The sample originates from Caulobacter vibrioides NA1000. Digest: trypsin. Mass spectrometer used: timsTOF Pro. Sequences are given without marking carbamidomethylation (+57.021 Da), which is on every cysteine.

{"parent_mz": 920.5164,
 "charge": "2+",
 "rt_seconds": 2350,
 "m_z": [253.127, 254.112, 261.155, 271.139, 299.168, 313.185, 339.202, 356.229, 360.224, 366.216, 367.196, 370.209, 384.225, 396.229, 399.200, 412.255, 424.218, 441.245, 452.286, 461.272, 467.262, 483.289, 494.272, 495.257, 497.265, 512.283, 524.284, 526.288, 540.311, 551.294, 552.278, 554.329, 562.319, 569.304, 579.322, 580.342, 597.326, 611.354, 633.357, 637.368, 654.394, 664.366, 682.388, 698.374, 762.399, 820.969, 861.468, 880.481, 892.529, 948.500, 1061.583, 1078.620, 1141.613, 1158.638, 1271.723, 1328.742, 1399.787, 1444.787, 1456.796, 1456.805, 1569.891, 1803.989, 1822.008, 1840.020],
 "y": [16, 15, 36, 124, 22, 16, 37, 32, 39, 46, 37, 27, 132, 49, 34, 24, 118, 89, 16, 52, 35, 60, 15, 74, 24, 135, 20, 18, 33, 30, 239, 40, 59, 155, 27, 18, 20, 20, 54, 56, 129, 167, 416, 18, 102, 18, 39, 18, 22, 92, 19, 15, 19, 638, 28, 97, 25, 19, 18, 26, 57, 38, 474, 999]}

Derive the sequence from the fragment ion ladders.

The precursor m/z of 920.5164 at charge 2+ translates to a neutral mass of 1839.018 Da.

y series, C-terminal residue first, counted from water plus a proton (19.018):
y2 261.155: +242.137 = perhaps E + L/I, or K + N (order unknown)
y3 360.224: +99.069 = V
y4 461.272: +101.048 = T
y5 562.319: +101.047 = T
y6 633.357: +71.038 = A
y7 762.399: +129.042 = E
y8 861.468: +99.069 = V
y9 948.500: +87.032 = S
y10 1061.583: +113.083 = L/I
y11 1158.638: +97.055 = P
y12 1271.723: +113.085 = L/I
y13 1328.742: +57.019 = G
y14 1399.787: +71.045 = A
y15 1456.805: +57.018 = G
y16 1569.891: +113.086 = L/I
Step from the last y ion to MH+: 270.13 = perhaps N + R (order unknown)

Reading the b ions from the N-terminus, with a proton (1.007) as the start:
b? 271.139: +270.132 = perhaps N + R (order unknown)
b? 384.225: +113.086 = L/I
b? 441.245: +57.020 = G
b? 512.283: +71.038 = A
b? 569.304: +57.021 = G
b? 682.388: +113.084 = L/I
b? 892.529: +210.141 = perhaps L/I + P (order unknown)
b? 1078.620: +186.091 = perhaps W, or S + V (order unknown)

Together the steps give {270.132}LGAGLPLSVEATTV{242.137}, with each open stretch written as its mass. Any L could be I.

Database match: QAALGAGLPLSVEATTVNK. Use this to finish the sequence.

270.132 Da is QAA, whose residues add up to 270.133.
242.137 Da is NK, whose residues add up to 242.138.
The peptide's calculated mass is 1839.010 Da.

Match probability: 99%
Interpreted peaks: y2 (261.155), y3 (360.224), y4 (461.272), y5 (562.319), y6 (633.357), y7 (762.399), y8 (861.468), y9 (948.500), y10 (1061.583), y11 (1158.638), y12 (1271.723), y13 (1328.742), y14 (1399.787), y15 (1456.805), y16 (1569.891), y17(2+) (820.969), b3 (271.139), b4 (384.225), b5 (441.245), b6 (512.283), b7 (569.304), b8 (682.388), b10 (892.529), b12 (1078.620), y11-NH3 (1141.613), b3-H2O (253.127), b3-NH3 (254.112), b4-H2O (366.216), b4-NH3 (367.196), b5-NH3 (424.218), b6-H2O (494.272), b6-NH3 (495.257), b7-H2O (551.294), b7-NH3 (552.278), a4 (356.229), a8 (654.394), prec (1840.020), int AALG (313.185), int AGLP (339.202), int PLSVE (526.288), int PLSVEA (597.326)